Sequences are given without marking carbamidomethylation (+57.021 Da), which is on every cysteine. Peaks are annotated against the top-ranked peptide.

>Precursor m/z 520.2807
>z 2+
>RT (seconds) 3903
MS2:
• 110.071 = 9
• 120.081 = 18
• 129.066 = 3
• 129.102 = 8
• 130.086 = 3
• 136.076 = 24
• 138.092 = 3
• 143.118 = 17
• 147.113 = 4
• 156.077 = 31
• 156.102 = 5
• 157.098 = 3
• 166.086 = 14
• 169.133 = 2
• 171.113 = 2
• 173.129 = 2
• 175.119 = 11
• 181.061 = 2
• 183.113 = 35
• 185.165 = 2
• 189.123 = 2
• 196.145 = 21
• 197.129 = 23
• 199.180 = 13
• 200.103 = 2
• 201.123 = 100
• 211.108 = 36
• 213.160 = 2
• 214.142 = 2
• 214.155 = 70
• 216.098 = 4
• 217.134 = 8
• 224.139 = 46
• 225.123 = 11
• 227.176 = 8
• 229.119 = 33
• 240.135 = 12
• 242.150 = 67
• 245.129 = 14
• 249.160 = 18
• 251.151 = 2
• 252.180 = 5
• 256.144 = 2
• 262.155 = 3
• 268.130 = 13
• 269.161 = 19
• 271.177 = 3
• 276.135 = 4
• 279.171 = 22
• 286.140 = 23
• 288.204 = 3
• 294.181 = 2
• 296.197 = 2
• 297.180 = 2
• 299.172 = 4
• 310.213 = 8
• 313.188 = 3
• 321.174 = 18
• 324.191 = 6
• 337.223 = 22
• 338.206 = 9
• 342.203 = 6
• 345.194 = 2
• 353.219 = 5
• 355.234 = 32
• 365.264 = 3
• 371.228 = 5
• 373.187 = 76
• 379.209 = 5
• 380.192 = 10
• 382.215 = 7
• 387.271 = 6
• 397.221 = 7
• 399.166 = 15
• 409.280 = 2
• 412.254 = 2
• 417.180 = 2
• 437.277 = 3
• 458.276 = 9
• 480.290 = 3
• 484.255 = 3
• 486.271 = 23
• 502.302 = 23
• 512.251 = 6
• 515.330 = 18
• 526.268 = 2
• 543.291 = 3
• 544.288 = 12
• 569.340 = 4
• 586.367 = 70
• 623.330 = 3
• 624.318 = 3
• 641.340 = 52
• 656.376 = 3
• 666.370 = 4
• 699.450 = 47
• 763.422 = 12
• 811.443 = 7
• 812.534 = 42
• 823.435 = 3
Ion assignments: y1 +H = 156.077, y2 +I = 269.161, y3 +Q = 397.221, y4 +F = 544.288, y5 +P = 641.340, y5++ = 321.174, y7 +GL = 811.443, b2 +EV = 229.119, b3 +G = 286.140, y2-H2O = 251.151, y3-H2O = 379.209, y3-NH3 = 380.192, y5-NH3 = 624.318, b2-H2O = 211.108, b3-H2O = 268.130, a2 = 201.123, internal-PFQ = 373.187, internal-LPFQ = 486.271, H immonium = 110.071, F immonium = 120.081
Best candidate: EVGLPFQIH (0.99)
Modifications: none | Molecular formula: C49H74N12O13 | Mass error: -2.9 ppm | Matched intensity: 35% | Bond coverage: 7 of 8 | Neutral mass: 1038.547 Da | Peptide ends: one end was not made by the enzyme | Stretches of unproven order: E1-V2

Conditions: Proteins were subjected to digestion with trypsin. The mass spectrometer used was Orbitrap Exploris 480, with HCD as the fragmentation method.